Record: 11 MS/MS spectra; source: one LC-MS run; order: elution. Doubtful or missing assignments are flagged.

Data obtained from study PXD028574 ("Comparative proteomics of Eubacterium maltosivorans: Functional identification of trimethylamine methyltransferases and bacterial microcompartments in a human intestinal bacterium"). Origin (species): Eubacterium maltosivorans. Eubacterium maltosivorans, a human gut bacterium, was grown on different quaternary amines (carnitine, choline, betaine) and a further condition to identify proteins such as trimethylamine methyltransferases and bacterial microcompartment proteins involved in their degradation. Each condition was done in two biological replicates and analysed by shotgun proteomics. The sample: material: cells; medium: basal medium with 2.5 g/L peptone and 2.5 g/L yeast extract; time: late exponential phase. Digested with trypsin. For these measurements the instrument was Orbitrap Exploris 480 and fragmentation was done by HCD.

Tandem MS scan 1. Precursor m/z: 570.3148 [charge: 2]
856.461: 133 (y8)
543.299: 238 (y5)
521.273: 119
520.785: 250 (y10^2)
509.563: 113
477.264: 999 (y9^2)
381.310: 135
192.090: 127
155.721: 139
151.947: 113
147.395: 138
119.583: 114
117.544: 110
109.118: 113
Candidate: VSPNAKPPVCK (prob. 0.90)
Monoisotopic mass: 1138.6169 Da; Error: -1.6 ppm; Protein: Translation initiation factor IF-3 (infC, A0A4P9C753); Residues: 68-78; Order not shown by the fragments: N4-K6, P7-K11

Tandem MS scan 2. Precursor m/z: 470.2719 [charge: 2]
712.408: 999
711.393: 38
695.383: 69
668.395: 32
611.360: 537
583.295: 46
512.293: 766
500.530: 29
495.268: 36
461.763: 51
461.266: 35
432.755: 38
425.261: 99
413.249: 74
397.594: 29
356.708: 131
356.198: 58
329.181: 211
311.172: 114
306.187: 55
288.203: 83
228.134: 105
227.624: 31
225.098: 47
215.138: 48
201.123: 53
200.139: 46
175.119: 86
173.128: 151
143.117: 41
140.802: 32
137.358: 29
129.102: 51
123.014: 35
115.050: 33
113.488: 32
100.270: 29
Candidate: unassigned

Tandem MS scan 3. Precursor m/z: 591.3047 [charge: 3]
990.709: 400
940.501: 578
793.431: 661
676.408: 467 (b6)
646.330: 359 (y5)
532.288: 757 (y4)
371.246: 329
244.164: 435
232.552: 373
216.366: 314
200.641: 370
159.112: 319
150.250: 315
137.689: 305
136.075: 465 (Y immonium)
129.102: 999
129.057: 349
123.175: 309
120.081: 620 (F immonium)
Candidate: KLAVTYFSSENPYPR (prob. 0.60); alternatively another sequence or form (prob. 0.40)

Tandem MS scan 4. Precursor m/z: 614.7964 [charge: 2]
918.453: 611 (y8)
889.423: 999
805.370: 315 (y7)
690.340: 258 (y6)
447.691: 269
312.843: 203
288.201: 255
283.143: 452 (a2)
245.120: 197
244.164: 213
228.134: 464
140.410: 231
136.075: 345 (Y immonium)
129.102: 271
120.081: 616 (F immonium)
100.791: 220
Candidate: FYLDASIDER (prob. 0.90)
Monoisotopic mass: 1227.5772 Da; Error: +0.9 ppm; Protein: Cytidylate kinase (cmk, A0A2A5TA18); Residues: 136-145; Order not shown by the fragments: F1-Y2, A5-R10

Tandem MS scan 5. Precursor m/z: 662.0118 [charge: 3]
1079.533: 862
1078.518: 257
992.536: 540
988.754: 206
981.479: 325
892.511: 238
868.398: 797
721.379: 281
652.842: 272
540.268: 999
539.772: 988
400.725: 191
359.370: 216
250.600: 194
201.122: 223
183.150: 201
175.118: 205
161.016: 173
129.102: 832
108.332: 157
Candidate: no confident match

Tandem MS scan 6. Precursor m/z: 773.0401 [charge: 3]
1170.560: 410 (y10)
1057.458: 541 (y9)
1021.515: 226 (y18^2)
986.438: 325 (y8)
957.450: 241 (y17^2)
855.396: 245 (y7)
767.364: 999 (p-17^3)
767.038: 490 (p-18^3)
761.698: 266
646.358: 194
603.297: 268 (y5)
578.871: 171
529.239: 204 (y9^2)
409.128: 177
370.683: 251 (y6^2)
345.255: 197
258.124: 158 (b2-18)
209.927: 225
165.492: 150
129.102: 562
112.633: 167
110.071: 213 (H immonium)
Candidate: QFKSEDAVEIIAMDHSFHGR (prob. 0.90)
Monoisotopic mass: 2316.0957 Da; Error: +1.2 ppm; Protein: Acetylornithine aminotransferase (argD, A0A4P9C4Y5); Residues: 123-142; Order not shown by the fragments: Q1-F2, S4-I10, S16-R20

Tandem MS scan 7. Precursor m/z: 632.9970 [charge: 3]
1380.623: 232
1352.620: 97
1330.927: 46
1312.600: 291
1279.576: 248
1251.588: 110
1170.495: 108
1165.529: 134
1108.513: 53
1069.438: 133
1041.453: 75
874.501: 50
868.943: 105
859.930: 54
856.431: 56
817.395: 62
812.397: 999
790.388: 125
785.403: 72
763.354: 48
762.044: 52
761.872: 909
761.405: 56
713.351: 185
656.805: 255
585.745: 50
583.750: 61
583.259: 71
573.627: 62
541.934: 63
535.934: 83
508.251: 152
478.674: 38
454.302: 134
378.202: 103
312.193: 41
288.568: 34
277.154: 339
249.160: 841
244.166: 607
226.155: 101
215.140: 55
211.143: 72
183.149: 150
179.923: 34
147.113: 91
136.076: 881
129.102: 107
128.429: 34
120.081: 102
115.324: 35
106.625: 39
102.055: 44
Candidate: unidentified

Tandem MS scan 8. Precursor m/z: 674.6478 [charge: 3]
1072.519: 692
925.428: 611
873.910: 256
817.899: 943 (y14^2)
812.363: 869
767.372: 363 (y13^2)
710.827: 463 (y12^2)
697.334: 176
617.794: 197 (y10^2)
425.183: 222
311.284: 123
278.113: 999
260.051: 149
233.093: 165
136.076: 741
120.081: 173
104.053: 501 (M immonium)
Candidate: GAMQTLADIMSDDNLRDR (prob. 0.60); alternatively another sequence or form (prob. 0.40)

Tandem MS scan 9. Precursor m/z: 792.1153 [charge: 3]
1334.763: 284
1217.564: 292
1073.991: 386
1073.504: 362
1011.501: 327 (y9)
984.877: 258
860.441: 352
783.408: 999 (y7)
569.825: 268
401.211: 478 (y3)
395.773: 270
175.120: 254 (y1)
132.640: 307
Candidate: ALKPM[+15.9949]KEILPLLDLPLGDPER (prob. 0.60); alternatively another sequence or form (prob. 0.40)

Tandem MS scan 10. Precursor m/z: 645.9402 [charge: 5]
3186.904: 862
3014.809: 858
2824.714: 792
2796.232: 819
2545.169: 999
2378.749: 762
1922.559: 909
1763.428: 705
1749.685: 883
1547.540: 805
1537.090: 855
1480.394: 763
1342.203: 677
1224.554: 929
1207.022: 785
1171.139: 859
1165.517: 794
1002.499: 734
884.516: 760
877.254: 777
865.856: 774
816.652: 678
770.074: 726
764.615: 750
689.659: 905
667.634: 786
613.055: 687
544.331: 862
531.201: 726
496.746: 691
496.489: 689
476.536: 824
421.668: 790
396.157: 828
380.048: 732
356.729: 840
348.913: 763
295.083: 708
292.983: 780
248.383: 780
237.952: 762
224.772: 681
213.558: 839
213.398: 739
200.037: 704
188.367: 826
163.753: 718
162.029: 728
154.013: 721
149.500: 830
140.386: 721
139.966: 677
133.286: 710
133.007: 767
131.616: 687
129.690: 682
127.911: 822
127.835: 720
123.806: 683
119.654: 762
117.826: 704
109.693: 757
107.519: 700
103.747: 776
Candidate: unidentified

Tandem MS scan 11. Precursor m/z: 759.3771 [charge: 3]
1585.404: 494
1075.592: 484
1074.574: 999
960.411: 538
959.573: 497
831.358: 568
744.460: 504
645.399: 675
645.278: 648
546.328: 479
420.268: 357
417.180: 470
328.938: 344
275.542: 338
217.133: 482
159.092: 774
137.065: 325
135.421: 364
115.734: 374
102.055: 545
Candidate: no confident match